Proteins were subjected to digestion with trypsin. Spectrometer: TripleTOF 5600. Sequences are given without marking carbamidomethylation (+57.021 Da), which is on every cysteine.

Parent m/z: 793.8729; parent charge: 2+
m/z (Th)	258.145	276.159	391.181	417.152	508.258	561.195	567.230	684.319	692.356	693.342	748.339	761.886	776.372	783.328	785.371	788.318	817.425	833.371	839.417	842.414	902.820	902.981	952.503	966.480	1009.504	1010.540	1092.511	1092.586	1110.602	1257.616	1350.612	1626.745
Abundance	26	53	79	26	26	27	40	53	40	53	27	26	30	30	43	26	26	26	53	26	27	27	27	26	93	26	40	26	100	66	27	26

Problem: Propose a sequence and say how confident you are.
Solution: SNQM[Oxidation]TGLFSTIDEK
Match probability: 99%
Runners-up: n/a

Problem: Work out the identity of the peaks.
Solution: 258.15 = y2-H2O | 276.16 = y2 | 391.18 = y3 | 561.20 = b5-NH3 | 684.32 = y12-H2O^2 | 692.36 = y6 | 693.34 = y12^2 | 748.34 = b7 | 761.89 = p-CH4SO^2 | 785.37 = p-NH3^2 | 839.42 = y7 | 952.50 = y8 | 1092.59 = y10-H2O | 1257.62 = y11

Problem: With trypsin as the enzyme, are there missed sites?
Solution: Missed sites: 0.